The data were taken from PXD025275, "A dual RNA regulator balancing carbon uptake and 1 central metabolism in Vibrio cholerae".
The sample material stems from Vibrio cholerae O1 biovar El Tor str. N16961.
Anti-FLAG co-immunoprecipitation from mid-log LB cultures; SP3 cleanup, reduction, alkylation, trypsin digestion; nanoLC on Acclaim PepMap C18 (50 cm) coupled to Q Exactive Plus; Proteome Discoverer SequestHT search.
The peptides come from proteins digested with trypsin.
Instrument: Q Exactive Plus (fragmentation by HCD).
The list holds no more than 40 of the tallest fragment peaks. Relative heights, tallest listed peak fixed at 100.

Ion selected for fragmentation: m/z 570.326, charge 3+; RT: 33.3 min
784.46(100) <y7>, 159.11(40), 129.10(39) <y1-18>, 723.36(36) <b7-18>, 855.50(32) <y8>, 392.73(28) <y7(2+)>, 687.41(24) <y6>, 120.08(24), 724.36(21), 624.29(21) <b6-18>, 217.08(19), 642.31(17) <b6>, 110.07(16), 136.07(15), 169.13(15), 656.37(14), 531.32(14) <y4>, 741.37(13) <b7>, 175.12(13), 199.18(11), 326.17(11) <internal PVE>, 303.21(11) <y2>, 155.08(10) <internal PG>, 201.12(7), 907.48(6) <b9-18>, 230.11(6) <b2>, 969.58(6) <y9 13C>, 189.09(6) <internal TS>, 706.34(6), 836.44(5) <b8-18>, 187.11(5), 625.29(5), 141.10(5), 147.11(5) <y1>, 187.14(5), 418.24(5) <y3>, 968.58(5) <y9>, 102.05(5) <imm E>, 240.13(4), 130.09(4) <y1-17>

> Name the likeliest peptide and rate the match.
QTSPVEVIAPGVIDRK [0.99]

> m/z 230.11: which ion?
m/z 230.11 represents b2, namely the first 2 residues (QT), charge 1+.

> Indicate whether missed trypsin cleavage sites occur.
No cut occurred after R15, so the count is 1.

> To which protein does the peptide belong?
ATP synthase subunit alpha (atpA, Q9KNH3), residues 125 to 140.